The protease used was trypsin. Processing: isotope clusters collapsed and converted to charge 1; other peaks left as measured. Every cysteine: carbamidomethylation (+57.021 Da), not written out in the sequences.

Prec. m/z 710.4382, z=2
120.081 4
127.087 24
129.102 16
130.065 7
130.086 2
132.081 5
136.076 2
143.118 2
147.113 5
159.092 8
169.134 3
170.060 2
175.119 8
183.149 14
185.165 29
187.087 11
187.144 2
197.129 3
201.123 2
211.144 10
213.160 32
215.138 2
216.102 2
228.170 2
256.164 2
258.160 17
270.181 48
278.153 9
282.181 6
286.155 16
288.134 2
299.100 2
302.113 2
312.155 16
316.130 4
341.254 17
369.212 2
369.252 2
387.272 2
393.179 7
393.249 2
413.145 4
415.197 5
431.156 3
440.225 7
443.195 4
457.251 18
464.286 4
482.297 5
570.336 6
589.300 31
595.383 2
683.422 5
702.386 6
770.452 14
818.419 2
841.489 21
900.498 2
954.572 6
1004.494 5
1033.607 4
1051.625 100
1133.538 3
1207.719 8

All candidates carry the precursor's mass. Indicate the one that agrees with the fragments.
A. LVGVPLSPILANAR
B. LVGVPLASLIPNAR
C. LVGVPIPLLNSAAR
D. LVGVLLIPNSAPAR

Option: B; peptide: LVGVPLASLIPNAR.

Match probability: 0.99
Matched peaks: 169.134 int. VP-CO | 175.119 y1 | 183.149 int. PL-CO | 185.165 a2 | 197.129 int. VP | 201.123 int. SL | 211.144 int. PL | 213.160 b2 | 256.164 int. VGV | 270.181 b3 | 282.181 int. PLA | 341.254 a4 | 369.212 int. PLAS | 369.252 b4 | 440.225 y4-NH3 | 457.251 y4 | 482.297 int. PLASL | 570.336 y5 | 595.383 int. PLASLI | 683.422 y6 | 770.452 y7 | 841.489 y8 | 954.572 y9 | 1033.607 y10-H2O | 1051.625 y10 | 1207.719 y12